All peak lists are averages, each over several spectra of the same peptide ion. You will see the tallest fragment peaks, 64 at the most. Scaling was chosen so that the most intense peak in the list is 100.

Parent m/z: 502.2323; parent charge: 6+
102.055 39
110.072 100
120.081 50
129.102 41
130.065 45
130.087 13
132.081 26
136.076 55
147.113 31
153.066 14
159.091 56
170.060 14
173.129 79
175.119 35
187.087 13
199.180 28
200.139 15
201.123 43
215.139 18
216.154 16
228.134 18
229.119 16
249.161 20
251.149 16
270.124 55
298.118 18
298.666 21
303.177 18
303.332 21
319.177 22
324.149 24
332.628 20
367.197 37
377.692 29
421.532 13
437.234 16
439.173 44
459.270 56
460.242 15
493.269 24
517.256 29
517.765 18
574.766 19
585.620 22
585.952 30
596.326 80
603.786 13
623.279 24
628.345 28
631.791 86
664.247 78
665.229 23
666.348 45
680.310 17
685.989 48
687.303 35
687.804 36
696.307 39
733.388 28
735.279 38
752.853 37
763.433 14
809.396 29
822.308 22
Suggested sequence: EWNHDASLDWHLLEGGDNWHHGVQR
Conf.: very strong, 99%
Next best: none found
Molecular formula: C133H182N42O40; Theoretical neutral mass: 3007.3498 Da; Intensity explained: 62%; Species: Escherichia coli; Residues whose order the peaks leave open: E1-L8, D9-W10, H11-E14, G22-V23
Peak annotations:
  102.055 a1
  110.072 imm(H)
  159.091 imm(W)
  173.129 SL-CO internal
  175.119 y1
  200.139 VQ-CO internal
  201.123 SL internal
  228.134 VQ internal
  229.119 LD internal
  251.149 HL internal
  298.118 b2-H2O
  298.666 y5++
  303.177 y2
  324.149 WH internal
  332.628 b5-H2O++
  367.197 y6++
  421.532 y11+++
  437.234 WHL internal
  439.173 DWH internal
  459.270 y4
  460.242 y7++
  517.256 y8++
  517.765 y8++ isotope
  574.766 y9++
  585.620 y15+++
  585.952 y15+++ isotope
  596.326 y5
  623.279 y11-NH3++
  631.791 y11++
  664.247 b5-H2O
  665.229 b5-NH3
  685.989 y17+++
  733.388 y6
  735.279 b6-H2O
  752.853 parent++++
  822.308 b7-H2O

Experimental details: The sample was taken from Escherichia coli. Fragmented using HCD.